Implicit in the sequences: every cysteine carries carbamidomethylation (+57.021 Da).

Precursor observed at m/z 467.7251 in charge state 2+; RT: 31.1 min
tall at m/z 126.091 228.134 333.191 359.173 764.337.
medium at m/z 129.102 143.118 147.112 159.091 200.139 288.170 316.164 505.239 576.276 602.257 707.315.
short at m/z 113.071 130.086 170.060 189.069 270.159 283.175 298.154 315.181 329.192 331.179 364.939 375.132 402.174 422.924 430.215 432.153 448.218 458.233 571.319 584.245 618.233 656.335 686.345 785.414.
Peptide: [Acetyl]-KGMAGDWK [secure]
Mods: acetylation on the N-terminus
Chemical formula: C41H63N11O12S
Monoisotopic mass: 933.4378 Da
Error: -2.3 ppm
Bonds covered: 7 of 7
Observed mass: 933.436 Da
Order not fixed by the main ion series: none
Annotated peaks:
y2 333.191
y7 764.337
b3 359.173
b2 228.134
y6 707.315
y5 576.276
y4 505.239
imm(W) 159.091
y1-18 129.102
b6 602.257
y1 147.112
a1 143.118
y2-17 316.164
a2 200.139
y1-17 130.086
b4 430.215
int. MAGD 375.132
y2-18 315.181
y3 448.218
b6-18 584.245
a3 331.179
int. GM 189.069

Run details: Species: Homo sapiens. Proteins were proteolysed with trypsin. Fragmentation by HCD.